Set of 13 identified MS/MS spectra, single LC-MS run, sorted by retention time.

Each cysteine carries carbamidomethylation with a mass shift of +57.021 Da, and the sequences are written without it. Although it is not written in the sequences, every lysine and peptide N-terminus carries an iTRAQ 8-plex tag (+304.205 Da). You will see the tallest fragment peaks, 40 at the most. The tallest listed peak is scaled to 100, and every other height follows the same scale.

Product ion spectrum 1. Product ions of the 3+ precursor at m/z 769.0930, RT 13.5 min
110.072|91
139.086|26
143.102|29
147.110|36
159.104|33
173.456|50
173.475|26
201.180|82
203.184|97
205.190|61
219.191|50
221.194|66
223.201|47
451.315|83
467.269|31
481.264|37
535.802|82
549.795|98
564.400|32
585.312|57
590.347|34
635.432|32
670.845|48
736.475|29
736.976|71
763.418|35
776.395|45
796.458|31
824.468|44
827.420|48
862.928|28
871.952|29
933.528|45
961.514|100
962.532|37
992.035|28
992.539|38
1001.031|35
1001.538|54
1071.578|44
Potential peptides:
* ERPHHHAGNQTTALK: 0.99
Modifications: only the fixed ones; Calculated mass: 2304.2661 Da; Order not shown by the fragments: E1-R2, P3-H4, G8-N9, Q10-T11
Interpreted peaks: 110.072 (imm. H), 451.315 (y1), 481.264 (b5²⁺), 549.795 (b6²⁺), 564.400 (y2), 585.312 (b7²⁺), 590.347 (b2), 635.432 (y3), 670.845 (b9²⁺), 736.475 (y4), 763.418 (precursor-NH3³⁺), 776.395 (b11-H2O²⁺), 824.468 (b4), 827.420 (b12-NH3²⁺), 862.928 (b13-NH3²⁺), 933.528 (a5), 961.514 (b5)

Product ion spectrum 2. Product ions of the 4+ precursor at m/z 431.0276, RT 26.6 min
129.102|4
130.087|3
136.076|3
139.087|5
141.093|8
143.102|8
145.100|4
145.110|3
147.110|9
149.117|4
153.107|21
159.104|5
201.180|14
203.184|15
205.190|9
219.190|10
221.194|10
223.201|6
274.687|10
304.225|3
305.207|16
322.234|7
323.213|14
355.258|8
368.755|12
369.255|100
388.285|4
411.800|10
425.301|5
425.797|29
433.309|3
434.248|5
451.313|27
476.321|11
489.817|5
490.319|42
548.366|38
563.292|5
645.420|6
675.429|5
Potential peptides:
* KIEPPPK: 0.99
Modifications: only the fixed ones; Calculated mass: 1720.1015 Da; Species: Sus scrofa; Order not shown by the fragments: none
Interpreted peaks: 274.687 (y2²⁺), 305.207 (intact tag), 323.213 (y3²⁺), 369.255 (b1²⁺), 425.797 (b2²⁺), 451.313 (y1), 490.319 (b3²⁺), 548.366 (y2), 645.420 (y3)

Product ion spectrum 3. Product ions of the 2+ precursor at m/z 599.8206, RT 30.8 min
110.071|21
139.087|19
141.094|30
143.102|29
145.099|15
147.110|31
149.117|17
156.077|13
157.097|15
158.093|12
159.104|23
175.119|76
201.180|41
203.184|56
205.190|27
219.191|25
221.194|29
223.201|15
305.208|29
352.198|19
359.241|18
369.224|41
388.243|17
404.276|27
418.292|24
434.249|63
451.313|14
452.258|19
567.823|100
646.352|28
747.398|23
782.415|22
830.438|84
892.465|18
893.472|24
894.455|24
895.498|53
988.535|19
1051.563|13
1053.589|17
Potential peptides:
* M[+15.9949]TASEALR: 0.90
Modifications: oxidation on M1; Calculated mass: 1197.6330 Da; Order not shown by the fragments: A3-E5, A6-L7
Interpreted peaks: 158.093 (y1-NH3), 175.119 (y1), 359.241 (y3), 567.823 (precursor-CH4SO²⁺), 646.352 (y6), 747.398 (y7)

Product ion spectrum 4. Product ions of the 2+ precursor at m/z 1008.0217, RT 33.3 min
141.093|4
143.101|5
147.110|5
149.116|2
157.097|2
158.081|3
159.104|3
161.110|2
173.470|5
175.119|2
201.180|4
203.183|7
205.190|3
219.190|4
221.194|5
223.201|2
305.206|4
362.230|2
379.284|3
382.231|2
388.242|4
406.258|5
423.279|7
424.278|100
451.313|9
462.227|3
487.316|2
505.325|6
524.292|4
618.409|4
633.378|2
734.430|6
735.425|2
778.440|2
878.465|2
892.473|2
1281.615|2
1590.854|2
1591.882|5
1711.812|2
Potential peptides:
* TVLCGTCGQPADK: 0.99
Modifications: only the fixed ones; Calculated mass: 2014.0437 Da; Order not shown by the fragments: G5-Q9, P10-D12
Interpreted peaks: 406.258 (b1), 451.313 (y1), 487.316 (b2-H2O), 505.325 (b2), 618.409 (b3), 734.430 (y4), 778.440 (b4), 1281.615 (b9)

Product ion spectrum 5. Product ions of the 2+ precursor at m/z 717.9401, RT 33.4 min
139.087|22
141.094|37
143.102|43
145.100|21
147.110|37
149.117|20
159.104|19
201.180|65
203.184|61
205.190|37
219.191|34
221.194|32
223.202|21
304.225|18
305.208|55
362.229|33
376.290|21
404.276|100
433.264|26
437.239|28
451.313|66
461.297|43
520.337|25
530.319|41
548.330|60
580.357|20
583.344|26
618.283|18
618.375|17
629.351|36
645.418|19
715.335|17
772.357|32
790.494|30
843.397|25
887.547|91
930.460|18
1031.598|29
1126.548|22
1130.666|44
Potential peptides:
* VGSPPLEK: 0.99
Modifications: only the fixed ones; Calculated mass: 1433.8703 Da; Order not shown by the fragments: P5-L6
Interpreted peaks: 305.208 (intact tag), 376.290 (a1), 404.276 (b1), 437.239 (internal PPLE), 451.313 (y1), 461.297 (b2), 520.337 (a3), 530.319 (b3-H2O), 548.330 (b3), 580.357 (y2), 790.494 (y4), 887.547 (y5), 1031.598 (y7)

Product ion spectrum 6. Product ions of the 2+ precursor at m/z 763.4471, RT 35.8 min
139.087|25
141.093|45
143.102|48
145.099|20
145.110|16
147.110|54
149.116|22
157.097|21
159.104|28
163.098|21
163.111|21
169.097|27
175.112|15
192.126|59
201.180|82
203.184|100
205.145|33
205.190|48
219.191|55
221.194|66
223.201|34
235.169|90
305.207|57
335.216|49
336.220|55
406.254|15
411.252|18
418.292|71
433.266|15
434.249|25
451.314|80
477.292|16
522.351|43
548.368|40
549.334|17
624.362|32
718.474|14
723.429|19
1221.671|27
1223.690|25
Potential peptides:
* LMGPEATAK: 0.90
Modifications: only the fixed ones; Calculated mass: 1524.8795 Da; Order not shown by the fragments: G3-T7
Interpreted peaks: 418.292 (b1), 451.314 (y1), 522.351 (y2), 549.334 (b2)

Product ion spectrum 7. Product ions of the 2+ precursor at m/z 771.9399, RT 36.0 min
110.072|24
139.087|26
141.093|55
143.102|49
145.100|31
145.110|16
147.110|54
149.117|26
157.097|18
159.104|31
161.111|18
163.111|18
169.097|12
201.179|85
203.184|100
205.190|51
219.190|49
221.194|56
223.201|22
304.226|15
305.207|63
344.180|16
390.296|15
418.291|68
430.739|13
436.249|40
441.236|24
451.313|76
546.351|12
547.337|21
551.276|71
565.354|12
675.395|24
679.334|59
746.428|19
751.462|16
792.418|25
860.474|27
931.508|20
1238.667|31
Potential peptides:
* MDQITAQK: 0.98
Modifications: only the fixed ones; Calculated mass: 1541.8697 Da; Species: Sus scrofa; Order not shown by the fragments: T5-Q7
Interpreted peaks: 436.249 (b1), 451.313 (y1), 551.276 (b2), 679.334 (b3), 751.462 (y4), 792.418 (b4)

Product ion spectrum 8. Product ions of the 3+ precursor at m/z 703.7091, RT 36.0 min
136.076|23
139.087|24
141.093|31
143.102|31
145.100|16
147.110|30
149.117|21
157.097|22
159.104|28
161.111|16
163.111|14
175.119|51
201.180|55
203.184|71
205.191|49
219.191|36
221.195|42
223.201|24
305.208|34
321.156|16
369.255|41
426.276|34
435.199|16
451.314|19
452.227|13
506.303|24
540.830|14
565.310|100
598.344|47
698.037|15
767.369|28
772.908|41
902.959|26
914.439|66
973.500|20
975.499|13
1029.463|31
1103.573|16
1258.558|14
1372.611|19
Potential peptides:
* KNTQDFSDINYR: 0.99
Modifications: only the fixed ones; Calculated mass: 2108.1112 Da; Order not shown by the fragments: T3-Q4, S7-D8, N10-Y11
Interpreted peaks: 136.076 (imm. Y), 175.119 (y1), 321.156 (y2-NH3), 369.255 (b1²⁺), 426.276 (b2²⁺), 435.199 (y3-NH3), 452.227 (y3), 540.830 (b4²⁺), 565.310 (y4), 598.344 (b5²⁺), 698.037 (precursor-NH3³⁺), 767.369 (y6), 772.908 (b8²⁺), 914.439 (y7), 1029.463 (y8), 1258.558 (y10), 1372.611 (y11)

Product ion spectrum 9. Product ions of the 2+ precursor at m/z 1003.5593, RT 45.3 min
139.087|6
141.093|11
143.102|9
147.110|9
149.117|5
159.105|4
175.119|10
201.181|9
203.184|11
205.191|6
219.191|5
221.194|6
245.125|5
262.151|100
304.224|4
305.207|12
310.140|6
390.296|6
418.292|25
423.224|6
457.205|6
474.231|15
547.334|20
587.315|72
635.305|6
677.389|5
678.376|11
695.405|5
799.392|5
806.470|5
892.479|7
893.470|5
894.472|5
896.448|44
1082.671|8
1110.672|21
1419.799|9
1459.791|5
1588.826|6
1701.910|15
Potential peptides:
* LEMKPPDIPDSR: 0.99
Modifications: only the fixed ones; Calculated mass: 2005.1128 Da; Species: Sus scrofa; Order not shown by the fragments: P6-D7, P9-D10
Interpreted peaks: 175.119 (y1), 245.125 (y2-NH3), 262.151 (y2), 310.140 (internal PPD), 390.296 (a1), 418.292 (b1), 423.224 (internal PPDI), 457.205 (y4-NH3), 474.231 (y4), 547.334 (b2), 587.315 (y5), 635.305 (internal PPDIPD), 678.376 (b3), 799.392 (y7), 806.470 (b9-H2O²⁺), 896.448 (y8), 1110.672 (b4), 1419.799 (b7), 1459.791 (y10), 1588.826 (y11)

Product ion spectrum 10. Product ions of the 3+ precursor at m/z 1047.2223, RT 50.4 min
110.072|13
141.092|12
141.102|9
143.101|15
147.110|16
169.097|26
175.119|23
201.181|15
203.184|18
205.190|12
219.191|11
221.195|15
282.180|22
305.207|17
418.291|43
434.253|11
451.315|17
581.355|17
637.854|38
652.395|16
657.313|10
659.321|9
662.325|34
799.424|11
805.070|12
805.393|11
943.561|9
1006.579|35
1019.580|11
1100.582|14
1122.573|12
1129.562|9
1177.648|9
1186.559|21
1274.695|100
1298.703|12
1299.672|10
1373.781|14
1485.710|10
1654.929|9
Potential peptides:
* IYAM[+15.9949]NSEGIGEPALVPGTPKAEDR: 0.99
Modifications: oxidation on M4; Calculated mass: 3138.6481 Da; Order not shown by the fragments: N5-E7, G10-E11, P12-L14, G17-T18, P19-D23
Interpreted peaks: 141.102 (internal PA-CO), 169.097 (internal PA), 175.119 (y1), 282.180 (internal PAL), 418.291 (b1), 581.355 (b2), 637.854 (y9²⁺), 652.395 (b3), 799.424 (b4), 1019.580 (y6), 1122.573 (b8-CH4SO), 1129.562 (b7), 1177.648 (y8), 1186.559 (b8), 1274.695 (y9), 1299.672 (b9), 1373.781 (y10), 1485.710 (b11), 1654.929 (y13)

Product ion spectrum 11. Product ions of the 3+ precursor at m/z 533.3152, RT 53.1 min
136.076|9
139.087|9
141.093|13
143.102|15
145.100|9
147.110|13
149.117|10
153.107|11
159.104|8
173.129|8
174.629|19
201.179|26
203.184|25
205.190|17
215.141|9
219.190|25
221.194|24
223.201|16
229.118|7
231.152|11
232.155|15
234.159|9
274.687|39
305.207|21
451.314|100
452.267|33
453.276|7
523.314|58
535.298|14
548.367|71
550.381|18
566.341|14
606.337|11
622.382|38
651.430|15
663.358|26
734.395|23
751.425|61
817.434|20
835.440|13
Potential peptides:
* FAVELADPK: 0.95
Modifications: only the fixed ones; Calculated mass: 1596.9337 Da; Order not shown by the fragments: F1-A2, L5-D7
Interpreted peaks: 229.118 (internal VE), 274.687 (y2²⁺), 451.314 (y1), 523.314 (b2), 548.367 (y2), 622.382 (b3), 751.425 (b4)

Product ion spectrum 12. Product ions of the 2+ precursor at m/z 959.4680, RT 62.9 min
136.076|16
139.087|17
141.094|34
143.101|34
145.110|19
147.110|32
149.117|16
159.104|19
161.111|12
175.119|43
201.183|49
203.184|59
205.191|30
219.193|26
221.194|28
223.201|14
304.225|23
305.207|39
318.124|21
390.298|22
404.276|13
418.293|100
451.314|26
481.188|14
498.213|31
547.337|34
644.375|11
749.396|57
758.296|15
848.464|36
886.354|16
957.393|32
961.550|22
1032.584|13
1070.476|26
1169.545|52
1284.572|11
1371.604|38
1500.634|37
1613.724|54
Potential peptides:
* LESDVLAQMEYCR: 0.99
Modifications: only the fixed ones; Calculated mass: 1916.9279 Da; Order not shown by the fragments: M9-E10, Y11-C12
Interpreted peaks: 136.076 (imm. Y), 175.119 (y1), 318.124 (y2-NH3), 390.298 (a1), 418.293 (b1), 481.188 (y3-NH3), 498.213 (y3), 547.337 (b2), 749.396 (b4), 758.296 (y5), 848.464 (b5), 886.354 (y6), 957.393 (y7), 961.550 (b6), 1032.584 (b7), 1070.476 (y8), 1169.545 (y9), 1284.572 (y10), 1371.604 (y11), 1500.634 (y12)

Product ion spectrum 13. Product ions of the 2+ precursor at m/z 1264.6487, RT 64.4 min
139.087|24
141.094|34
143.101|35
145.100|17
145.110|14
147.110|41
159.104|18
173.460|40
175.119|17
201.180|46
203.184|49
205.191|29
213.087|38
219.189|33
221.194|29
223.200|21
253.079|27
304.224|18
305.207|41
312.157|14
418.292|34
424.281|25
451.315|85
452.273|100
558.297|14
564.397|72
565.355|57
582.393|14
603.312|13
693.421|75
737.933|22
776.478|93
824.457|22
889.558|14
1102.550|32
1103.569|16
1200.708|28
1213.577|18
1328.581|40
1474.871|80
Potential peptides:
* FLQMCNDDPDVLPDLK: 0.99
Modifications: only the fixed ones; Calculated mass: 2527.2912 Da; Order not shown by the fragments: C5-D8, P9-V11, P13-D14
Interpreted peaks: 213.087 (internal DP), 424.281 (a1), 451.315 (y1), 452.273 (b1), 564.397 (y2), 565.355 (b2), 693.421 (b3), 776.478 (y4), 824.457 (b4), 889.558 (y5), 1200.708 (y8), 1328.581 (b8)

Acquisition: Origin (species): Sus scrofa domesticus. Sample conditions: run type: fraction series; strain: Duroc x Landrace x Large White crossbred; material: longissimus dorsi skeletal muscle; multiplexed diets: control (1.31% lysine), lysine deficiency (0.83% lysine), lysine rescue, pooled reference; fraction: 12. Proteolysis: trypsin. The fragmentation method was HCD, and the measurements were made on Orbitrap Fusion.